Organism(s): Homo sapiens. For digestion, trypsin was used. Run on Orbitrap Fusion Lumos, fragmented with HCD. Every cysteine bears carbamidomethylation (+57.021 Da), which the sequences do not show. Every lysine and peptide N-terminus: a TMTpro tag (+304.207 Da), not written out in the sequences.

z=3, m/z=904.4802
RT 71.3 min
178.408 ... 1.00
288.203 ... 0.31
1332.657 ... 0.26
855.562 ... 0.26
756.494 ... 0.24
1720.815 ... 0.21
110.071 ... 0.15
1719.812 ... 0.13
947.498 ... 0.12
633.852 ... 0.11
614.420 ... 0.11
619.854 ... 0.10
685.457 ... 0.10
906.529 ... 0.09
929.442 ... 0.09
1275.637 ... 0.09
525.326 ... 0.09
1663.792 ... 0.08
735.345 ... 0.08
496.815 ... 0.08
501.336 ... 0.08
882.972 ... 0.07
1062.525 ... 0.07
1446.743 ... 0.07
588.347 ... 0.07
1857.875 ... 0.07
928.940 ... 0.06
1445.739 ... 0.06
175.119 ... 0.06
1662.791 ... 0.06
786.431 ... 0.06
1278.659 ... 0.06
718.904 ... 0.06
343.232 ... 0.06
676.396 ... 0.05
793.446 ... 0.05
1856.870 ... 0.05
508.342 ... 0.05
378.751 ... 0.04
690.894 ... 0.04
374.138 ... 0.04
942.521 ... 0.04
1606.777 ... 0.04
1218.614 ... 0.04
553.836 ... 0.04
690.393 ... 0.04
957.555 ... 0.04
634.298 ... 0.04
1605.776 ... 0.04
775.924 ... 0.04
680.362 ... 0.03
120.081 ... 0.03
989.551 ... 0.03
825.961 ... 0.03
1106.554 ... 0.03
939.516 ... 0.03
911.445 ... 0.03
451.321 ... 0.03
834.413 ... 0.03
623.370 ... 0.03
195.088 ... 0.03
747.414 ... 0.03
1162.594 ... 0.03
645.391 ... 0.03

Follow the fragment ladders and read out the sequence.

Precursor m/z 904.4802 at 3+ works out to 2710.419 Da neutral mass.

Here is the y series, read from the C-terminus and starting from water plus a proton (19.018):
y1 175.119: +156.101 = R
y2 288.203: +113.084 = L/I
y? 634.298: +346.095 = maybe C(+57.02) + W; order not shown
y? 735.345: +101.047 = T
y? 834.413: +99.068 = V
y? 947.498: +113.085 = L/I
y? 1062.525: +115.027 = D
y? 1218.614: +156.089 = maybe R, or G + V; order not shown
y? 1275.637: +57.023 = G
y? 1332.657: +57.020 = G
y? 1445.739: +113.082 = L/I
y? 1605.776: +160.037 = C(+57.02)
y? 1662.791: +57.015 = G
y? 1719.812: +57.021 = G
y? 1856.870: +137.058 = H
Beyond the last y ion, up to the whole peptide (MH+): 854.56 = a gap, not read here

Stepping through the b ions from the N-terminus, beginning from a proton (1.007):
b2 501.336: +500.329 = maybe P + V, after taking off the terminal +304.21; order not shown
b3 614.420: +113.084 = L/I
b4 685.457: +71.037 = A
b5 756.494: +71.037 = A
b6 855.562: +99.068 = V

Putting the steps together: [gap 500.329]LAAVHGGCLGG[gap 156.089]DLVT[gap 346.095]LR. This is not a full sequence. L = Leu or Ile.

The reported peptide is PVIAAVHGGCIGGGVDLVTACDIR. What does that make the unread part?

Gap 500.329 -> (+304.21)-PV (500.328)
Gap 156.089 -> GV (156.090)
Gap 346.095 -> AC(+57.02)D (346.095)
The peptide's calculated mass is 2710.422 Da.

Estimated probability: 0.99
Interpreted peaks:
ion	m/z
imm. H	110.071
y1	175.119
int. HG	195.088
y2	288.203
b7 2+	496.815
b2	501.336
b8 2+	525.326
b9 2+	553.836
b3	614.420
b10 2+	633.852
y5	634.298
b4	685.457
b11 2+	690.393
b11 2+ iso1	690.894
b12 2+	718.904
y6	735.345
b13 2+	747.414
b5	756.494
b14 2+	775.924
y7	834.413
b6	855.562
b16 2+	882.972
y18 2+	928.940
y18 2+ iso1	929.442
b17 2+	939.516
y8	947.498
y9	1062.525
y11	1218.614
y12	1275.637
y13	1332.657
y14	1445.739
y14 iso1	1446.743
y15	1605.776
y15 iso1	1606.777
y16	1662.791
y16 iso1	1663.792
y17	1719.812
y17 iso1	1720.815
y18	1856.870
y18 iso1	1857.875